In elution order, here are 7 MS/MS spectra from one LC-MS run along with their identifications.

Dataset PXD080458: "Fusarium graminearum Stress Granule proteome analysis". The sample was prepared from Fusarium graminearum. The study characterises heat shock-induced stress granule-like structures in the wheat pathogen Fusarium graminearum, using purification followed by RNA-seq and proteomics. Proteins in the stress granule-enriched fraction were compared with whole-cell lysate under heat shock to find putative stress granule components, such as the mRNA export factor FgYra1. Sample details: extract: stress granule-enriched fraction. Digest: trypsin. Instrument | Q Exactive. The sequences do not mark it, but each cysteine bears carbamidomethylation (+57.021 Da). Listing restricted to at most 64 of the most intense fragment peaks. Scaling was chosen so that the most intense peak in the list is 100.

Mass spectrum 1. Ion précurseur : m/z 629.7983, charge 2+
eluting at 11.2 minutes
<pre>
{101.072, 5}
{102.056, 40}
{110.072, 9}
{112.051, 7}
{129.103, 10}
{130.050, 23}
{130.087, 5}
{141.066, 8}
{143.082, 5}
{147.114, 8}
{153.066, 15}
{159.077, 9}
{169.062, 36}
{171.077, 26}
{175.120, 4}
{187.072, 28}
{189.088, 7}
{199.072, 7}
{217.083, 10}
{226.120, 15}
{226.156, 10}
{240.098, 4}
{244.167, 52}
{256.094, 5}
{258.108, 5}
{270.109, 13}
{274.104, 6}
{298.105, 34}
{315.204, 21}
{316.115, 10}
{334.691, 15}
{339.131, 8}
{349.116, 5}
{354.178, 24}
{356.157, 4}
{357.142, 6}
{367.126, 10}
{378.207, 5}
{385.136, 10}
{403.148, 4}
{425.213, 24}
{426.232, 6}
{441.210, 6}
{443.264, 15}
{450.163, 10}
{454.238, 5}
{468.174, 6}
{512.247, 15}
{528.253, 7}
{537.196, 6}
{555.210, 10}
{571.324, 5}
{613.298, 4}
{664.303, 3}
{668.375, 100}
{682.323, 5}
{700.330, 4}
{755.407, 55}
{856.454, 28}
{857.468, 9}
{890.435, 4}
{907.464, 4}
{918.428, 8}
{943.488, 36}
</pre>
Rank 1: EGESTSPQQAPK (prob. 0.99)
Labelled peaks: 101.072 (Imm-Q), 102.056 (a(1)), 129.103 (y(1)-H2O), 130.087 (y(1)-NH3), 147.114 (y(1)), 159.077 (a(2)), 169.062 (b(2)-H2O), 171.077 (internal ST-H2O), 187.072 (b(2)), 189.088 (internal ST), 199.072 (internal ES-H2O), 217.083 (internal ES), 226.120 (internal PQ), 226.156 (y(2)-H2O), 244.167 (y(2)), 256.094 (internal GES-H2O), 274.104 (internal GES), 298.105 (b(3)-H2O), 315.204 (y(3)), 316.115 (b(3)), 334.691 (y(6)++), 354.178 (internal PQQ), 378.207 (y(7)++), 385.136 (b(4)-H2O), 403.148 (b(4)), 425.213 (internal PQQA), 426.232 (y(4)-NH3), 441.210 (internal SPQQ), 443.264 (y(4)), 528.253 (y(10)-NH3++), 571.324 (y(5)), 668.375 (y(6)), 755.407 (y(7)), 856.454 (y(8)), 943.488 (y(9))

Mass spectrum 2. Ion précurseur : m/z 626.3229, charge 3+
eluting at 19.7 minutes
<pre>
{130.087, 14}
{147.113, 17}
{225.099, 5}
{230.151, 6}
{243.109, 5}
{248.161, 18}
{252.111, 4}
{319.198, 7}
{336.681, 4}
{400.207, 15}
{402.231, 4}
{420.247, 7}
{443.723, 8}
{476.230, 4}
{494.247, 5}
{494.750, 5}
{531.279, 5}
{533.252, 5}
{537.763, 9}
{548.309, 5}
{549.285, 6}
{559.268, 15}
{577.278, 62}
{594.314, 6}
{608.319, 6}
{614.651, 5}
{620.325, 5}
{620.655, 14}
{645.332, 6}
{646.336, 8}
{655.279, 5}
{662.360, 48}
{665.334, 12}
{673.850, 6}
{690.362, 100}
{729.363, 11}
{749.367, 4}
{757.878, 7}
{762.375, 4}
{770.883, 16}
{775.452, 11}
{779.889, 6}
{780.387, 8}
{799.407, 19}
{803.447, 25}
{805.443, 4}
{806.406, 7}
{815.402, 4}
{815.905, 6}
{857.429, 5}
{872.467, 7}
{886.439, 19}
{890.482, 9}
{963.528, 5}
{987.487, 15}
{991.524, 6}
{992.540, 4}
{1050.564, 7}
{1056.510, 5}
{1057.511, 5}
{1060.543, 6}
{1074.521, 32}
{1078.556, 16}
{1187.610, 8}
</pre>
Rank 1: RMTSTIISTSHNQTATK (prob. 0.99)
Labelled peaks: 130.087 (y(1)-NH3), 147.113 (y(1)), 225.099 (internal SH), 230.151 (y(2)-H2O), 243.109 (internal NQ), 248.161 (y(2)), 252.111 (internal HN), 319.198 (y(3)), 336.681 (b(6)-H2O++), 400.207 (y(7)++), 402.231 (b(7)++), 420.247 (y(4)), 443.723 (y(8)++), 476.230 (b(4)), 494.247 (y(9)++), 494.750 (y(9)++ M+1), 531.279 (y(5)-NH3), 537.763 (y(10)++), 548.309 (y(5)), 549.285 (a(5)), 559.268 (b(5)-H2O), 577.278 (b(5)), 608.319 (b(11)++), 620.325 (precursor-H2O+++), 620.655 (precursor-NH3+++), 665.334 (b(12)++), 690.362 (b(6)), 729.363 (b(13)++), 770.883 (b(14)-H2O++), 775.452 (a(7)), 779.889 (b(14)++), 780.387 (b(14)++ M+1), 799.407 (y(7)), 803.447 (b(7)), 806.406 (b(15)-H2O++), 815.402 (b(15)++), 815.905 (b(15)++ M+1), 872.467 (b(8)-H2O), 886.439 (y(8)), 890.482 (b(8)), 963.528 (a(9)), 987.487 (y(9)), 991.524 (b(9)), 1050.564 (a(10)), 1056.510 (y(10)-H2O), 1057.511 (y(10)-H2O M+1), 1060.543 (b(10)-H2O), 1074.521 (y(10)), 1078.556 (b(10)), 1187.610 (y(11))

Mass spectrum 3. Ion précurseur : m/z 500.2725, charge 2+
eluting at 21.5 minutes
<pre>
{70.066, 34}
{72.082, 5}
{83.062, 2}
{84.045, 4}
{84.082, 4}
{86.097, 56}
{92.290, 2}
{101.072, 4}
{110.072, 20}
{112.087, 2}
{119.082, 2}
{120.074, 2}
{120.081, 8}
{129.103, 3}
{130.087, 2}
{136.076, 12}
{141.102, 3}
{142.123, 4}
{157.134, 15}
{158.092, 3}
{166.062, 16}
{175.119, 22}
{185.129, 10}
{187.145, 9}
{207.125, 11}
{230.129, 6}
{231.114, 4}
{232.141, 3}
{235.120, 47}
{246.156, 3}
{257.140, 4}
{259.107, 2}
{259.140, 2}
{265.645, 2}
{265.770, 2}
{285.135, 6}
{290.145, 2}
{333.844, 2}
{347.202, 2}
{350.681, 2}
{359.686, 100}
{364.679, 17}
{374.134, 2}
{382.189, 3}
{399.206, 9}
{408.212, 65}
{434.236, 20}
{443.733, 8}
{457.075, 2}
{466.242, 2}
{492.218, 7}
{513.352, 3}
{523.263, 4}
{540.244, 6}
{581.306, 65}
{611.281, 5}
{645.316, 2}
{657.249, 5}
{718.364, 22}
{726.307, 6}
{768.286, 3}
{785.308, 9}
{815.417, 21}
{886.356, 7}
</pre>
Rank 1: IAPHFSATR (prob. 0.99)
Labelled peaks: 70.066 (Imm-P), 86.097 (Imm-L/I), 110.072 (Imm-H), 112.087 (Imm-R-NH3), 120.081 (Imm-F), 157.134 (a(2)), 158.092 (y(1)-NH3), 175.119 (y(1)), 185.129 (b(2)), 207.125 (internal PH-CO), 235.120 (internal PH), 257.140 (internal HF-CO), 259.140 (y(2)-NH3), 285.135 (internal HF), 347.202 (y(3)), 350.681 (y(6)-H2O++), 359.686 (y(6)++), 382.189 (internal PHF), 399.206 (y(7)-H2O++), 408.212 (y(7)++), 434.236 (y(4)), 443.733 (y(8)++), 581.306 (y(5)), 718.364 (y(6)), 815.417 (y(7))

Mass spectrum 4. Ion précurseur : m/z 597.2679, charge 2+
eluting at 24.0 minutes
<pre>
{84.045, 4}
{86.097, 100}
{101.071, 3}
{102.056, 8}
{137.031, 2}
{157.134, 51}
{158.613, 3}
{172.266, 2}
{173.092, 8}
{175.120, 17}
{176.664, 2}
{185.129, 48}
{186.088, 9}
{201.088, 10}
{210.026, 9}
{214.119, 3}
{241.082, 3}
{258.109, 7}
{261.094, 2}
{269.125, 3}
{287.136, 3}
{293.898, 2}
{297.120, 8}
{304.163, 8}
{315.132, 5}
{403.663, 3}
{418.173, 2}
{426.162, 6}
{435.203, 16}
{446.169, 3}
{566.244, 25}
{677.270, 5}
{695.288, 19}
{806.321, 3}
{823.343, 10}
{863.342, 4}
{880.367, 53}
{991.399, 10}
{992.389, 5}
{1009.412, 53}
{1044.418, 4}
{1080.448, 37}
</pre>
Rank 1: IAEGQEMMER (prob. 0.99)
Labelled peaks: 84.045 (Imm-E-H2O), 86.097 (Imm-L/I), 101.071 (Imm-Q), 102.056 (Imm-E), 157.134 (a(2)), 173.092 (internal AE-CO), 175.120 (y(1)), 185.129 (b(2)), 186.088 (internal GQ), 201.088 (internal AE), 258.109 (internal QE), 261.094 (internal EM), 287.136 (y(2)-NH3), 297.120 (internal EGQ-H2O), 304.163 (y(2)), 315.132 (internal EGQ), 403.663 (y(6)-NH3++), 418.173 (y(3)-NH3), 435.203 (y(3)), 446.169 (internal GQEM), 566.244 (y(4)), 677.270 (y(5)-H2O), 695.288 (y(5)), 806.321 (y(6)-NH3), 823.343 (y(6)), 863.342 (y(7)-NH3), 880.367 (y(7)), 991.399 (y(8)-H2O), 992.389 (y(8)-NH3), 1009.412 (y(8)), 1080.448 (y(9))

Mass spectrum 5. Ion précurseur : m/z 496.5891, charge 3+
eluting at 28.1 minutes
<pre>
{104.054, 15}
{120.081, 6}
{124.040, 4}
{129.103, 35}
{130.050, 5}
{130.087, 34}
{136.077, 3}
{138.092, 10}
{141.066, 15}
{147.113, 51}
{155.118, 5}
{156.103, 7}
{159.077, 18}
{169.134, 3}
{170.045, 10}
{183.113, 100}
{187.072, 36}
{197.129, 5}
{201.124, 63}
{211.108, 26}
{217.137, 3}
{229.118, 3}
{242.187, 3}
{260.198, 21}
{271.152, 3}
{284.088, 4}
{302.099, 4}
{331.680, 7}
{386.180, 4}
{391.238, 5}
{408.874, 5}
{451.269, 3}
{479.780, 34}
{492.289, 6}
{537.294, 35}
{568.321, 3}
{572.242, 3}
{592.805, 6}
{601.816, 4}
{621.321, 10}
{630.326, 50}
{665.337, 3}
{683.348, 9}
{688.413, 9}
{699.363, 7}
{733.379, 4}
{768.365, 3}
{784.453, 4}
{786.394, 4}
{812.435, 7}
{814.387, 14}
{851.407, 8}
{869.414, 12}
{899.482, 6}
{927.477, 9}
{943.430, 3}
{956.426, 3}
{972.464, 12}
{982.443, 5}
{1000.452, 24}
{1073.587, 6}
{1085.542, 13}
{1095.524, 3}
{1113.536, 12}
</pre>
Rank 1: EVGEDGGRPVTMLK (prob. 0.99)
Labelled peaks: 104.054 (Imm-M), 129.103 (y(1)-H2O), 130.087 (y(1)-NH3), 147.113 (y(1)), 159.077 (internal GE-CO), 169.134 (internal PV-CO), 187.072 (internal GE), 197.129 (internal PV), 201.124 (a(2)), 211.108 (b(2)-H2O), 229.118 (b(2)), 242.187 (y(2)-H2O), 260.198 (y(2)), 271.152 (internal GGR), 284.088 (internal GED-H2O), 302.099 (internal GED), 386.180 (internal DGGR), 391.238 (y(3)), 451.269 (y(8)++), 479.780 (y(9)++), 492.289 (y(4)), 537.294 (y(10)++), 592.805 (y(11)-H2O++), 601.816 (y(11)++), 621.321 (y(12)-H2O++), 630.326 (y(12)++), 688.413 (y(6)), 1073.587 (y(10))

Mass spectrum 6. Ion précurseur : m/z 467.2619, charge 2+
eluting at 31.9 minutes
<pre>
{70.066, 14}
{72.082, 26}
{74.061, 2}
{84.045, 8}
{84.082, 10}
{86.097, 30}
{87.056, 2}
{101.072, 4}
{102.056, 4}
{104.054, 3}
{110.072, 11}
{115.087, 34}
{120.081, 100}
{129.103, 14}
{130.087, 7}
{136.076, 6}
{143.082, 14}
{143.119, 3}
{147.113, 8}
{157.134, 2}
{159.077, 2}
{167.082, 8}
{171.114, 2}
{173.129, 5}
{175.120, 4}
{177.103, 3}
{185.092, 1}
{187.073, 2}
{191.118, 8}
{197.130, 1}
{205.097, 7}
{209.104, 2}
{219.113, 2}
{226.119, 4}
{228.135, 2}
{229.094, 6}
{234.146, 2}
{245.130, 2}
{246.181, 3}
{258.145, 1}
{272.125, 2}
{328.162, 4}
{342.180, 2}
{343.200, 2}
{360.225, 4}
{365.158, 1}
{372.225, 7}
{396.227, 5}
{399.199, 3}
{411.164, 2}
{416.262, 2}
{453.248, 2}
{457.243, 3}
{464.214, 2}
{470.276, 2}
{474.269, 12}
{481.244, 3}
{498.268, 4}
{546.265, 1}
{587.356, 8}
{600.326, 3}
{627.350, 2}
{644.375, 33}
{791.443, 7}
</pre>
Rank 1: AAFGINNVK (prob. 0.99)
Labelled peaks: 72.082 (Imm-V), 84.082 (Imm-K-NH3), 86.097 (Imm-L/I), 87.056 (Imm-N), 115.087 (a(2)), 120.081 (Imm-F), 129.103 (y(1)-H2O), 130.087 (y(1)-NH3), 143.082 (b(2)), 143.119 (internal GI-CO), 147.113 (y(1)), 171.114 (internal GI), 177.103 (internal FG-CO), 191.118 (internal AF-CO), 205.097 (internal FG), 219.113 (internal AF), 228.135 (internal IN), 229.094 (internal NN), 246.181 (y(2)), 328.162 (internal NNV), 342.180 (internal INN), 343.200 (y(3)-NH3), 360.225 (y(3)), 396.227 (y(7)++), 399.199 (internal GINN), 457.243 (y(4)-NH3), 474.269 (y(4)), 587.356 (y(5)), 627.350 (y(6)-NH3), 644.375 (y(6)), 791.443 (y(7))

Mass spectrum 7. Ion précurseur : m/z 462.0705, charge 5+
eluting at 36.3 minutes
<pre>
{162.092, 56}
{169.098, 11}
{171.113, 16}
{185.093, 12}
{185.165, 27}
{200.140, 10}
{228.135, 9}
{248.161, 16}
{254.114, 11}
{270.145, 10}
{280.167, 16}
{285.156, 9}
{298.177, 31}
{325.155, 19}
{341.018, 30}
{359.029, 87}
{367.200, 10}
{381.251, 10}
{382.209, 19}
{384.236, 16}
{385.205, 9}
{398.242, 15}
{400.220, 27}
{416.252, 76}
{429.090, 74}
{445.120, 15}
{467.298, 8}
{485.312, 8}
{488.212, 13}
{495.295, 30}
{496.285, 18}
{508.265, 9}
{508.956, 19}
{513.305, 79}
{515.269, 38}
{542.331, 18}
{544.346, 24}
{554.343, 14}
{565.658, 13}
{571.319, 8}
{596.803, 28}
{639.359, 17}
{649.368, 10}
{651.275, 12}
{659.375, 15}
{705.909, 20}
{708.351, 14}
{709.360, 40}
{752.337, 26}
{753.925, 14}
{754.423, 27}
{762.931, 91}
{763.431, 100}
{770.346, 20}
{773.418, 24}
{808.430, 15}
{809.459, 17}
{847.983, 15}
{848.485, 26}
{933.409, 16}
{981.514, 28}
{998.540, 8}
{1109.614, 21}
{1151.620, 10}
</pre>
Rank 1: KSPSLVGINLRPGTLNDKPATK (prob. 0.99)
Labelled peaks: 248.161 (y(2)), 270.145 (internal PAT), 285.156 (internal GIN), 298.177 (b(6)-NH3++), 382.209 (b(4)-H2O), 384.236 (internal NLR), 398.242 (y(4)-H2O), 400.220 (b(4)), 416.252 (y(4)), 485.312 (a(5)), 495.295 (b(5)-H2O), 508.956 (y(14)+++), 513.305 (b(5)), 544.346 (y(5)), 565.658 (y(16)+++), 571.319 (y(11)++), 649.368 (y(12)++), 659.375 (y(6)), 705.909 (y(13)++), 753.925 (y(14)-H2O++), 754.423 (y(14)-NH3++), 762.931 (y(14)++), 763.431 (y(14)++ M+1), 773.418 (y(7)), 847.983 (y(16)++), 848.485 (y(16)++ M+1)